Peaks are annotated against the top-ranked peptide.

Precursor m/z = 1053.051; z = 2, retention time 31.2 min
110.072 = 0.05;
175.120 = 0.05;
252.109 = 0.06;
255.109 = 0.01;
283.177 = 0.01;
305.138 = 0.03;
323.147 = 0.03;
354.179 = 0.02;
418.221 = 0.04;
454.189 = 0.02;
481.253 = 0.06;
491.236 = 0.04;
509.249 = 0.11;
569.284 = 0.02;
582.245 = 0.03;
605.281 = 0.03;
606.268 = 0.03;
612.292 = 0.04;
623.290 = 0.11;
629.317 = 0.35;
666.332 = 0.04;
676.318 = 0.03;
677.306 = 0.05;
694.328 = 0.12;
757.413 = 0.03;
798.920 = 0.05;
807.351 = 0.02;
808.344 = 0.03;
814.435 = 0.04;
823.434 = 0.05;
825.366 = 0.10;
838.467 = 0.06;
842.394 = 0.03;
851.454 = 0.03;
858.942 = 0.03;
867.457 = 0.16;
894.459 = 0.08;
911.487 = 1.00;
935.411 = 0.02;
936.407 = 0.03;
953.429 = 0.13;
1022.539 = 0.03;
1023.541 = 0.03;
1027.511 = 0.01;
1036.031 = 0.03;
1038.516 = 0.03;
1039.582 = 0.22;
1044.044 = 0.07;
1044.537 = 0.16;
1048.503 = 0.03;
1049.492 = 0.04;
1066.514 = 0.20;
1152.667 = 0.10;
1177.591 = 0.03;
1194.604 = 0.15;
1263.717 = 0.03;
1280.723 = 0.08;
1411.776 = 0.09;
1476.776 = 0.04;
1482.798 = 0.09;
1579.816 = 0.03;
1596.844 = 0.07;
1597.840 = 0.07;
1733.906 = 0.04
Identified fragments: 175.12: y1 +R, 418.22: y3 +GW, 629.32: y5 +PN, 757.41: y6 +K, 814.44: y7 +G, 911.49: y8 +P, 1039.58: y9 +K, 1152.67: y10 +L, 1280.72: y11 +Q, 1411.78: y12 +M, 1482.80: y13 +A, 1596.84: y14 +N, 798.92: y14++, 1733.91: y15 +H, 867.46: y15++, 509.25: b6, 623.29: b7 +N, 694.33: b8 +A, 825.37: b9 +M, 953.43: b10 +Q, 1066.51: b11 +L, 1194.60: b12 +K, 1476.78: b15 +PGK, 612.29: y5-NH3, 894.46: y8-NH3, 1579.82: y14-NH3, 858.94: y15-NH3++, 255.11: b4-H2O, 354.18: b5-H2O, 491.24: b6-H2O, 605.28: b7-H2O, 606.27: b7-NH3, 676.32: b8-H2O, 677.31: b8-NH3, 807.35: b9-H2O, 808.34: b9-NH3, 935.41: b10-H2O, 936.41: b10-NH3, 1048.50: b11-H2O, 1049.49: b11-NH3, 1177.59: b12-NH3, 666.33: b14-NH3++, 481.25: a6, 1038.52: a11, 1044.04: precursor-H2O++, 1044.54: precursor-NH3++, 252.11: internal HN, 283.18: internal KPG, 323.15: internal HNA, 454.19: internal HNAM, 110.07: immonium H, 1597.84: y14 isotope
Plausible peptides:
1. GGASVHNAMQLKPGKPNGWR (confidence 99%)
Share of listed intensity explained: 92%
Bond coverage: 13 of 19
Protein: ADP-ribosylhydrolase ARH1 (ADPRH, P54922)
Position in protein: 100-119
Organism: Homo sapiens
Residues whose order the peaks leave open: G1-V5, P16-N17, G18-W19

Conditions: Taxon: Homo sapiens. Note that fragmentation was by HCD.